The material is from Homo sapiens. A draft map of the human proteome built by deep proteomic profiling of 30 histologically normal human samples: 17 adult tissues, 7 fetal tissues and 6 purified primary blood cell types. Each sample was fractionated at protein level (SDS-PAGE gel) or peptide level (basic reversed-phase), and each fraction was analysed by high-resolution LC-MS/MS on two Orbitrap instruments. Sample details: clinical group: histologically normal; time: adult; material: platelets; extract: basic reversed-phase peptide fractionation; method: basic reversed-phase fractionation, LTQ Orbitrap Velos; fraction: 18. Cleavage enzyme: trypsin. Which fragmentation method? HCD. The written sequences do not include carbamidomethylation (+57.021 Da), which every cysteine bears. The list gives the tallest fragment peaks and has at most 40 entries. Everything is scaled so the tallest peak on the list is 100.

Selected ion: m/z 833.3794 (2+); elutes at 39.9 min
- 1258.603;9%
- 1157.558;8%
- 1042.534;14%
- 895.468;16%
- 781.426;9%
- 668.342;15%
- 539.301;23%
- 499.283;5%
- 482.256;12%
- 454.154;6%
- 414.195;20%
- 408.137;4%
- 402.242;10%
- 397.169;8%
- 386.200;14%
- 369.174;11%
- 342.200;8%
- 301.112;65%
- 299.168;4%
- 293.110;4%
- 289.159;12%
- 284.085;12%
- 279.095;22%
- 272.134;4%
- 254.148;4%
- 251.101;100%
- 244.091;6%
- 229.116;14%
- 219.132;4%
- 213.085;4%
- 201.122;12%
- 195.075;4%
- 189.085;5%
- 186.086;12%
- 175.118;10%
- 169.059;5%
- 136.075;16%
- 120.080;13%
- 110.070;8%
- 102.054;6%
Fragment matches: [(175.118, "y1+"), (289.159, "y2+"), (402.242, "y3+"), (539.301, "y4+"), (668.342, "y5+"), (781.426, "y6+"), (895.468, "y7+"), (1042.534, "y8+"), (1157.558, "y9+"), (1258.603, "y10+"), (279.095, "b2+"), (408.137, "b3+"), (272.134, "y2-NH3+"), (251.101, "a2+"), (293.110, "int YE"), (102.054, "immonium E"), (110.070, "immonium H"), (120.080, "immonium F"), (136.075, "immonium Y")]
Best match: DYETDFNLEHINR
Match probability: 99%
Not ruled out: -
Modifications: none
Molecular formula: C72H104N20O26
Calculated mass: 1664.7431 Da
Precursor error: +0.7 ppm
Order taken from the database: D1-Y2